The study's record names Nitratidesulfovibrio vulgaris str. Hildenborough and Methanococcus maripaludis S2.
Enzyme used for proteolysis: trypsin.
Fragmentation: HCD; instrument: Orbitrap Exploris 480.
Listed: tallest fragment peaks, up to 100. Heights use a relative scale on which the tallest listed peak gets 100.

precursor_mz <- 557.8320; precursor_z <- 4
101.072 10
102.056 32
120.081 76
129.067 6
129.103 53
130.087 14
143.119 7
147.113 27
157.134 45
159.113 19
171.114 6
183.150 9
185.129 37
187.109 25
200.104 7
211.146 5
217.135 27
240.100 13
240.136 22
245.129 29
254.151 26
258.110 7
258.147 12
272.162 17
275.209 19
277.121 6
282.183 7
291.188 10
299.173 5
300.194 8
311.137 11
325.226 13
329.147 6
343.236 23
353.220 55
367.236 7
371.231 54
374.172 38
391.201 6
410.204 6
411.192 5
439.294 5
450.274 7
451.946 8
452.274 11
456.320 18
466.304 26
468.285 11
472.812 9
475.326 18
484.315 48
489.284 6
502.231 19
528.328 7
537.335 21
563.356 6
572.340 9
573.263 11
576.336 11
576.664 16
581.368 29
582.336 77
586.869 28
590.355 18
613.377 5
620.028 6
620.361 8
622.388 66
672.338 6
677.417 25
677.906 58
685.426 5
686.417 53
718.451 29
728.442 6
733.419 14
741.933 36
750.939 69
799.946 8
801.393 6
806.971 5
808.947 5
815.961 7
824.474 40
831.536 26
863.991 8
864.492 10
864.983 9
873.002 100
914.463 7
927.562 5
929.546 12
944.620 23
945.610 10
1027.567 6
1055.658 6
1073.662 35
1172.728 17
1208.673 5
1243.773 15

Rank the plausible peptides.
LASVIPFEQAVELLKDSIKK
How sure: very strong, 99%

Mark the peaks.
147.113 → y1
275.209 → y2
475.326 → y4
159.113 → y4+++
590.355 → y5
718.451 → y6
831.536 → y7
944.620 → y8
472.812 → y8++
1073.662 → y9
537.335 → y9++
1172.728 → y10
586.869 → y10++
1243.773 → y11
622.388 → y11++
686.417 → y12++
750.939 → y13++
824.474 → y14++
873.002 → y15++
582.336 → y15+++
929.546 → y16++
620.028 → y16+++
185.129 → b2
272.162 → b3
371.231 → b4
484.315 → b5
581.368 → b6
728.442 → b7
129.103 → y1-H2O
130.087 → y1-NH3
572.340 → y5-H2O
1055.658 → y9-H2O
528.328 → y9-H2O++
613.377 → y11-H2O++
677.417 → y12-H2O++
677.906 → y12-NH3++
741.933 → y13-H2O++
815.961 → y14-NH3++
863.991 → y15-H2O++
864.492 → y15-NH3++
254.151 → b3-H2O
353.220 → b4-H2O
466.304 → b5-H2O
563.356 → b6-H2O
157.134 → a2
343.236 → a4
456.320 → a5
143.119 → internal AV-CO
171.114 → internal AV
183.150 → internal IP-CO
187.109 → internal SV
200.104 → internal QA
211.146 → internal IP
217.135 → internal PF-CO
240.100 → internal EQ-H2O
240.136 → internal ASV-H2O
245.129 → internal PF
258.110 → internal EQ
258.147 → internal ASV
277.121 → internal FE
282.183 → internal SVI-H2O
299.173 → internal QAV
300.194 → internal SVI
311.137 → internal EQA-H2O
329.147 → internal EQA
374.172 → internal PFE
502.231 → internal PFEQ
672.338 → internal PFEQAV
101.072 → immonium Q
102.056 → immonium E
120.081 → immonium F
620.361 → y16+++ isotope

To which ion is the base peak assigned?
The identity of the m/z 873.002 peak is y15++: the last 15 residues (PFEQAVELLKDSIKK), charge 2+.

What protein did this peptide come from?
Pyruvate:ferredoxin oxidoreductase (poR, Q726T1, Nitratidesulfovibrio vulgaris), residues 569 to 588.

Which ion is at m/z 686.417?
The peak at m/z 686.417 is the ion y12++, which here means the last 12 residues (QAVELLKDSIKK), charge 2+.